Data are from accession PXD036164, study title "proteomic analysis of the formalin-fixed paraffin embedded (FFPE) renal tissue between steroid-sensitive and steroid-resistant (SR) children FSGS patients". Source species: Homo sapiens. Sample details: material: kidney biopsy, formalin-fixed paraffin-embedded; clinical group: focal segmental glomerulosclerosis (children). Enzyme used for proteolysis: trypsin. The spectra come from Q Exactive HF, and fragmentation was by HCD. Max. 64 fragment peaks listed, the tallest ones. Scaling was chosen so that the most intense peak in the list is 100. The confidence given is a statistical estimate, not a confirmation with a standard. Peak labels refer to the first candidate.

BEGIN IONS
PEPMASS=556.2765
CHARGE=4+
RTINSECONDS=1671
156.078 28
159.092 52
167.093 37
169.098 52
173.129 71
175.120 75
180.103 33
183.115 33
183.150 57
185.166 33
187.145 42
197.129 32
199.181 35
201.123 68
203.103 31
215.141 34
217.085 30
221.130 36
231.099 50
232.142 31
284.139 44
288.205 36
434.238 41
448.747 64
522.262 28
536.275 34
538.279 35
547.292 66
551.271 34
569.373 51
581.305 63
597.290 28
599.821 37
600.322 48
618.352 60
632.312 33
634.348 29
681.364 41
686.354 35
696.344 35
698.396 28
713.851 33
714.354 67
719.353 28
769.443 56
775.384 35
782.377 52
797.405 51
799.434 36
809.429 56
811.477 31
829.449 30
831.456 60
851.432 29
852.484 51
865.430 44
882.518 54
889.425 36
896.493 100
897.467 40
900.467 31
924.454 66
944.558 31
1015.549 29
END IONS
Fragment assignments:
173.129: a(2)
175.120: y(1)
183.115: b(2)-H2O
201.123: b(2)
434.238: y(4)
581.305: y(5)
632.312: y(10)++
713.851: y(11)++
775.384: y(6)
782.377: y(12)++
889.425: y(7)
ID: VTSEELHYFVQNH[Carbamidomethyl]FTSAR, probability 0.90
Modifications: carbamidomethylation on H13
Molecular formula: C99H144N28O31
Share of listed intensity explained: 19%
Protein match: Cytochrome b-c1 complex subunit 2, mitochondrial (UQCRC2, P22695)
Precursor neutral mass: 2221.077 Da